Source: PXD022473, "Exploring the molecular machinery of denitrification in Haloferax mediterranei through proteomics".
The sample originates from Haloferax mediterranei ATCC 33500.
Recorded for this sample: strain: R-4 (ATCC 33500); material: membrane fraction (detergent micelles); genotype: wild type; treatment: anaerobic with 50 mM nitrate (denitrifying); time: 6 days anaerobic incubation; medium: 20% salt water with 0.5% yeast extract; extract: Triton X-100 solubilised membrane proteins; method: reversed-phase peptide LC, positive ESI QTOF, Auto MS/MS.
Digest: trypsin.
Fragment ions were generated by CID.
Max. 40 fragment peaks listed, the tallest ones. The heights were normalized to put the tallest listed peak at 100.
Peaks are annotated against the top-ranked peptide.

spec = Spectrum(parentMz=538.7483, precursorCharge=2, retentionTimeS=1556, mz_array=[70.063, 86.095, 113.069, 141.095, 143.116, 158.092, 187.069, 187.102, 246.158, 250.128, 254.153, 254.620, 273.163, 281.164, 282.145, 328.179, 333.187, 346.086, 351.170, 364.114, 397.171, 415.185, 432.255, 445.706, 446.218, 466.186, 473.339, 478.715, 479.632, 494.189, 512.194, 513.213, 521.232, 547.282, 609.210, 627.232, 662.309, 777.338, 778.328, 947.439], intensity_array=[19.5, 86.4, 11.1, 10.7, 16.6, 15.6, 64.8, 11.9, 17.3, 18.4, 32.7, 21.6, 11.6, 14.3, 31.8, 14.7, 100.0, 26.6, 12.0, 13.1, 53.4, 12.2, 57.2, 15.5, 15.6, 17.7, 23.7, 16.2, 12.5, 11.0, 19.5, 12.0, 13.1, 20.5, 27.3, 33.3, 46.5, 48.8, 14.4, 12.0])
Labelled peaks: [(246.158, "y2"), (333.187, "y3"), (432.255, "y4"), (547.282, "y5"), (662.309, "y6"), (777.338, "y7"), (445.706, "y8++"), (947.439, "y9"), (187.069, "b2"), (415.185, "b4"), (158.092, "y1-NH3"), (282.145, "b3-H2O"), (397.171, "b4-H2O"), (512.194, "b5-H2O"), (627.232, "b6-H2O"), (346.086, "internal DDD"), (86.095, "Imm-L/I")]
Candidates, best first:
* EGLDDDVSAR (99%)
PTMs: none | Formula: C42H69N13O20 | Matched intensity: 64% | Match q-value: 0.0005 | Protein: 4-alpha-glucanotransferase (malQ, M0J7K4) | Residues: 485-494 | Organism: Haloferax mediterranei | Stretches of unproven order: A9-R10